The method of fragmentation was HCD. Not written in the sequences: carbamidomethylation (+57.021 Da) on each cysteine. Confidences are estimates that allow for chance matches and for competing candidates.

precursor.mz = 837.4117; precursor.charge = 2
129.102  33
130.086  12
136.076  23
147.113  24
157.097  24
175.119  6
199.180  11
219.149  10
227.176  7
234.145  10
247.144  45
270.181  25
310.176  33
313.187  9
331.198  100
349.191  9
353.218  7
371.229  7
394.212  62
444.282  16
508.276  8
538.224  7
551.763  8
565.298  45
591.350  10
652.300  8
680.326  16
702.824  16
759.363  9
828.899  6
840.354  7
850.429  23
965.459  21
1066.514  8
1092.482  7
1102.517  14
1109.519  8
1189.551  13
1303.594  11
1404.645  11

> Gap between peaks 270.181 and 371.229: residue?
Gap of 101.048 observed, consistent with residue mass 101.048 for threonine (T).

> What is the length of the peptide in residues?
Number of residues: 15.

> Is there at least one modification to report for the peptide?
Yes. Present: carbamylation on the N-terminus.

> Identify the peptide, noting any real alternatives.
#1 (+43.01)-LLTNSHDGLDGPTYK (0.99)

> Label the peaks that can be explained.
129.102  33 a1
130.086  12 y1-NH3
136.076  23 immonium Y
147.113  24 y1
157.097  24 b1
175.119  6 unassigned
199.180  11 unassigned
219.149  10 unassigned
227.176  7 unassigned
234.145  10 unassigned
247.144  45 unassigned
270.181  25 b2
310.176  33 y2
313.187  9 unassigned
331.198  100 unassigned
349.191  9 unassigned
353.218  7 b3-H2O
371.229  7 b3
394.212  62 unassigned
444.282  16 unassigned
508.276  8 y4
538.224  7 unassigned
551.763  8 y10 2+
565.298  45 y5
591.350  10 unassigned
652.300  8 y12 2+
680.326  16 y6
702.824  16 y13 2+
759.363  9 y14 2+
828.899  6 precursor-NH3 2+
840.354  7 unassigned
850.429  23 y8
965.459  21 y9
1066.514  8 unassigned
1092.482  7 unassigned
1102.517  14 y10
1109.519  8 b10
1189.551  13 y11
1303.594  11 y12
1404.645  11 y13

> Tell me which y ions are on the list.
y1, y2, y4, y5, y6, y8, y9, y10, y11, y12, y13 and y14.

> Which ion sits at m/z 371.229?
At m/z 371.229: b3, corresponding to the first 3 residues (LLT), charge 1+.

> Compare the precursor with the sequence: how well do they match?
Error in ppm: +1.9 (calculated m/z 837.4101).